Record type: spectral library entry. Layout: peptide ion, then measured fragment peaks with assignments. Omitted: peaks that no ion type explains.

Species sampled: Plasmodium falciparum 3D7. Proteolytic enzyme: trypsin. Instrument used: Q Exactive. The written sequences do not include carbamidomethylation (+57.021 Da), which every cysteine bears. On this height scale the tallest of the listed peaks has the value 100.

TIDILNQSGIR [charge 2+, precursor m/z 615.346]
175.12=17.09 <y1+>
187.14=100.00 <a2+>
201.12=12.87 <internal ID-CO>
215.14=30.93 <b2+>
229.12=6.45 <internal ID>
330.17=25.73 <b3+>
432.25=7.07 <y4+>
674.35=32.10 <y6+>
787.44=45.43 <y7+>
1015.56=43.33 <y9+>
ID confidence: 99%